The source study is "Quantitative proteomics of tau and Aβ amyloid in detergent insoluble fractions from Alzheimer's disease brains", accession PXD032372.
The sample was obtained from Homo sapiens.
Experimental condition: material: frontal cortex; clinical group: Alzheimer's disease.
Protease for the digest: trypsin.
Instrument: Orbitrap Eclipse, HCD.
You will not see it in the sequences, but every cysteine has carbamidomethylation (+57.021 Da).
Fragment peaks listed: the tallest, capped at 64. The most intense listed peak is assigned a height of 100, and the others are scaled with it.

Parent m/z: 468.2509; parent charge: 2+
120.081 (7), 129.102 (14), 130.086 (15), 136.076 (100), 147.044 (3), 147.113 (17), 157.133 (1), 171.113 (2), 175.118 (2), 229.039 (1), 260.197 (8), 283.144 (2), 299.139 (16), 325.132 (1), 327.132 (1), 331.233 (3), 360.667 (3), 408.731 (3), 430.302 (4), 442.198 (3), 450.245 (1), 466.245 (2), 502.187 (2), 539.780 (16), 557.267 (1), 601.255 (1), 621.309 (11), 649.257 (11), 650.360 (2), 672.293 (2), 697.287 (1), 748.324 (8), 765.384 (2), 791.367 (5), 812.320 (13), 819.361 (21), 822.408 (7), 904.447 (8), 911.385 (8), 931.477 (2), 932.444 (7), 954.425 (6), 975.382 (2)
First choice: IGDSLFGAR (prob. 0.90)
Mods: none; Formula: C41H66N12O13; Calculated mass: 934.4872 Da; Precursor mass error: +0.0 ppm; Explained intensity: 6%; Protein match: G-protein coupled receptor-associated sorting protein 1 (GPRASP1, Q5JY77); Position in protein: 464-472; Protein's organism: Homo sapiens; Order not shown by the fragments: S4-L5, F6-A8
Explained peaks: 120.081 is F immonium | 822.408 is y8+ | 765.384 is y7+ | 650.360 is y6+ | 175.118 is y1+ | 171.113 is b2+ | 450.245 is y4+